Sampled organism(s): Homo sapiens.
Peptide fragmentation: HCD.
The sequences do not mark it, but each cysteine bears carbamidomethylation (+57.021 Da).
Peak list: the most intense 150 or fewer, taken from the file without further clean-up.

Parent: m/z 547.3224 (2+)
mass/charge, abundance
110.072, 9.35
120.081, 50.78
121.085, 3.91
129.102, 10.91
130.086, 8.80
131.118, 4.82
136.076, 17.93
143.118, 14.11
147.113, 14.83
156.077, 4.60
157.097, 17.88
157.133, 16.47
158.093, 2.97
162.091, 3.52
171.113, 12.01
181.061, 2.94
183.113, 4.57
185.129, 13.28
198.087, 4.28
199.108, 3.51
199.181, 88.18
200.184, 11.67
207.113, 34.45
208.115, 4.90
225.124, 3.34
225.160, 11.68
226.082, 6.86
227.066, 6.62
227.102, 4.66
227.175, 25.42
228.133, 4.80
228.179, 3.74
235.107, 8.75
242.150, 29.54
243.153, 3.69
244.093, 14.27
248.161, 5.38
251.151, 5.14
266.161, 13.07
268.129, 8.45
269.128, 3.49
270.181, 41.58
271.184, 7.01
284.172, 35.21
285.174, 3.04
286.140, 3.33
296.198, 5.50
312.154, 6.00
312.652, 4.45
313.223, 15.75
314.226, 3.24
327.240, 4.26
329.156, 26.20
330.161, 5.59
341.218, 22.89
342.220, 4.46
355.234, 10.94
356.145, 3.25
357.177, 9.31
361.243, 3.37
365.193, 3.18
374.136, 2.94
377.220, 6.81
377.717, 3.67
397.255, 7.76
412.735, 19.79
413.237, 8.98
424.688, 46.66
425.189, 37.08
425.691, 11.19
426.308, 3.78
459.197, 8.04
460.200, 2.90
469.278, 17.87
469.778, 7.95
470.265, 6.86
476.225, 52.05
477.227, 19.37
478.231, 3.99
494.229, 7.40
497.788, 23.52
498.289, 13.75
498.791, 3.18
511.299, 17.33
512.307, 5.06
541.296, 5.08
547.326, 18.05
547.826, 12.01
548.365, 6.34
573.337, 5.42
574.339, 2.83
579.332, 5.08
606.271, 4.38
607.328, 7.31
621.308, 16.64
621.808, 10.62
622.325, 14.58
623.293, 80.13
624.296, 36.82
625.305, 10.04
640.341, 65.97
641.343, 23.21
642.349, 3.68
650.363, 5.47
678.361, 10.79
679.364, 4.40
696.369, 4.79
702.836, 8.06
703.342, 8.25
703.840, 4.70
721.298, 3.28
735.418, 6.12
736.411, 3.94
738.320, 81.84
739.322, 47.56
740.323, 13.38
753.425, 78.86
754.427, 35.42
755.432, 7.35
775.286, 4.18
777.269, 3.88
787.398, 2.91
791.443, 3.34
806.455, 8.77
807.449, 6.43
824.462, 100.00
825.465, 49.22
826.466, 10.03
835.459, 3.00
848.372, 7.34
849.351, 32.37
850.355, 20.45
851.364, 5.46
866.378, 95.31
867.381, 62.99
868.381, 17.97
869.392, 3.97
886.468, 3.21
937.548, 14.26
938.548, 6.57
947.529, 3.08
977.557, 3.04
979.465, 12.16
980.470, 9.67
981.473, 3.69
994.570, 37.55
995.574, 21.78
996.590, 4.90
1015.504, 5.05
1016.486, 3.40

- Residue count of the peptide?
  10 residues long.

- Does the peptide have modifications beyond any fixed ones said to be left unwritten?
  None.

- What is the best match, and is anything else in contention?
  VGLAIENLHK
How sure: 99%

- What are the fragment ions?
  - imm. H, 110.072
- a2, 129.102
- y1-NH3, 130.086
- y1, 147.113
- b2, 157.097
- internal-GLA, 242.150
- internal-GLA isotope, 243.153
- y2-H2O, 266.161
- b3, 270.181
- b3 isotope, 271.184
- y2, 284.172
- y2 isotope, 285.174
- a4, 313.223
- a4 isotope, 314.226
- b4, 341.218
- b4 isotope, 342.220
- internal-GLAI, 355.234
- internal-IEN, 357.177
- internal-NLH, 365.193
- y6++, 377.220
- y3, 397.255
- y7++, 412.735
- y7++ isotope, 413.237
- y8++, 469.278
- y8++ isotope, 469.778
- internal-IENL, 470.265
- y9++, 497.788
- y9++ isotope, 498.289
- y9++ 2nd isotope, 498.791
- y4, 511.299
- precursor++, 547.326
- precursor++ isotope, 547.826
- y5-H2O, 622.325
- y5, 640.341
- y5 isotope, 641.343
- y5 2nd isotope, 642.349
- y6-H2O, 735.418
- y6, 753.425
- y6 isotope, 754.427
- y6 2nd isotope, 755.432
- y7-H2O, 806.455
- y7, 824.462
- y7 isotope, 825.465
- y7 2nd isotope, 826.466
- y8, 937.548
- y8 isotope, 938.548
- b9, 947.529
- y9, 994.570
- y9 isotope, 995.574

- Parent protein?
  Centrosome-associated protein 350 (CEP350, Q5VT06), residues 2315 to 2324.

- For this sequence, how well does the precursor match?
  Compared with the calculated m/z (547.3218), the error amounts to +1.0 ppm.

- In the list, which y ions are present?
  y1, y2, y3, y4, y5, y6, y7, y8 and y9.